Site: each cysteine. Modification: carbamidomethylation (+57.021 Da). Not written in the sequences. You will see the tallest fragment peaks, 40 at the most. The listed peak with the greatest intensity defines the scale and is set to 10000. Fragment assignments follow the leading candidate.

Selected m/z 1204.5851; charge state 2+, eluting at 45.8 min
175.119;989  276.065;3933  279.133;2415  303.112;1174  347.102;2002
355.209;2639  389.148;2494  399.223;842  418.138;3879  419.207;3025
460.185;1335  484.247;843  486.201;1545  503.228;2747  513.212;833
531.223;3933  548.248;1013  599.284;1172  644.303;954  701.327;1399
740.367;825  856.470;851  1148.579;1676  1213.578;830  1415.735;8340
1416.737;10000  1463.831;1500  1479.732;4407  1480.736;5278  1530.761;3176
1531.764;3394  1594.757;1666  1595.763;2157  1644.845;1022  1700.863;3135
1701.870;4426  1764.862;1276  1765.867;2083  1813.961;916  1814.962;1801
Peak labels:
- y1 +R, 175.119
- y3 +PM[Oxidation], 419.207
- y4 +E, 548.248
- y12, 1479.732
- y12++, 740.367
- y13 +D, 1594.757
- y15 +GL, 1764.862
- b3 +AAC, 303.112
- b4 +D, 418.138
- b5 +L, 531.223
- b6 +L, 644.303
- b7 +G, 701.327
- y3-CH4SO, 355.209
- y4-CH4SO, 484.247
- y7-CH4SO, 856.470
- y9-CH4SO, 1148.579
- y12-CH4SO, 1415.735
- y13-CH4SO, 1530.761
- y15-CH4SO, 1700.863
- b5-H2O, 513.212
- a5, 503.228
- int(ACD), 347.102
- int(CDL), 389.148
- int(DLLG), 399.223
- int(ACDL), 460.185
- y12-CH4SO 13C, 1416.737
- y12 13C, 1480.736
- y13-CH4SO 13C, 1531.764
- y13 13C, 1595.763
- y15-CH4SO 13C, 1701.870
- y15 13C, 1765.867
Sequence: AACDLLGLDPAVYEMLKEPM[Oxidation]R (prob. 98%)
Modifications: oxidation on M20
Mass error: -1.2 ppm
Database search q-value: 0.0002
Protein: Glutamate dehydrogenase (COPRO5265_0158, B5Y6Y1)
Location: 18-38

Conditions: Conditions of this sample: organism: SEM1b microbial consortium (Ruminiclostridium thermocellum, Coprothermobacter proteolyticus, Methanothermobacter thermautotrophicus and others); material: cells from culture; medium: spruce cellulose medium; time: 13 h. Proteins were digested with trypsin. The spectra come from Q Exactive, and fragmentation was by HCD.